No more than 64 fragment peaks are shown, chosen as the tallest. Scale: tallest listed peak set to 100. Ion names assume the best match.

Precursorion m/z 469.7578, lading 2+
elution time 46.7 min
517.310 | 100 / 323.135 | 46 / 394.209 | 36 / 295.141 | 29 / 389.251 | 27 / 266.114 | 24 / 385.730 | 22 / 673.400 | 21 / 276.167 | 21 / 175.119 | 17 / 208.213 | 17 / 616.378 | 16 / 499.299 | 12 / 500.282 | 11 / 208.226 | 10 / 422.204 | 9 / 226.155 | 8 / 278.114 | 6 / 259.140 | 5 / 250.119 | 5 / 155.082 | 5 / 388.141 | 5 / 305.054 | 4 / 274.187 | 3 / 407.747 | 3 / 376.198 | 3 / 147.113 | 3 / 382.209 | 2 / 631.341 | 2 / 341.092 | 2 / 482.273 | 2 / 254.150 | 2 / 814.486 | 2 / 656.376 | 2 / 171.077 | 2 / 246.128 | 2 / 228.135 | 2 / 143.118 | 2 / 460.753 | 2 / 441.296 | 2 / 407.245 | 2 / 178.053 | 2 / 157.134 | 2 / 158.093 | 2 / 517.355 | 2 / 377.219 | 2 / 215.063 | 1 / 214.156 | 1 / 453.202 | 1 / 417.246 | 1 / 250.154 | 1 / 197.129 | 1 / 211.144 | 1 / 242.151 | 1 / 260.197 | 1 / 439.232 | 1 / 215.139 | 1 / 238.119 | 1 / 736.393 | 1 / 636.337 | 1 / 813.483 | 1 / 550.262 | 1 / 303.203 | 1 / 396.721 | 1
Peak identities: 517.310 y4, 323.135 b4, 394.209 a5, 295.141 a4, 389.251 y3, 266.114 b3, 385.730 y7^2+, 673.400 y6, 276.167 y2, 175.119 y1, 616.378 y5, 499.299 y4-H2O, 500.282 y4-NH3, 422.204 b5, 259.140 y2-NH3, 155.082 int(GP), 382.209 int(PGVQ), 254.150 int(PGV), 656.376 y6-NH3, 228.135 int(VQ), 460.753 parent-H2O^2+, 158.093 y1-NH3, 377.219 y7-NH3^2+, 214.156 int(QI-CO), 250.154 y4-H2O^2+, 197.129 int(IT-H2O), 242.151 int(QI), 215.139 int(IT), 238.119 a3, 550.262 b6
Potential peptides:
#1 [-17.0265]-QGPGVQITR	firm
PTMs: cyclisation to pyroglutamate on the N-terminus
Chemical formula: C40H67N13O13
Theoretical neutral mass: 937.4981 Da
Bond coverage: 7 of 8
Source protein: VPS10 domain-containing receptor SorCS2 (Sorcs2, Q9EPR5)
Species: Mus musculus
Residues whose order the peaks leave open: Q1-G2

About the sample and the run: Species sampled: Mus musculus. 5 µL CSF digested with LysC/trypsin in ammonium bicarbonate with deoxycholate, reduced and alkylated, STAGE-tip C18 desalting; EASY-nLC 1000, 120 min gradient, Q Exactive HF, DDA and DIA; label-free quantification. The sample: material: cerebrospinal fluid. Proteins were subjected to digestion with trypsin. Instrument used: Q Exactive HF. Fragmentation used: HCD.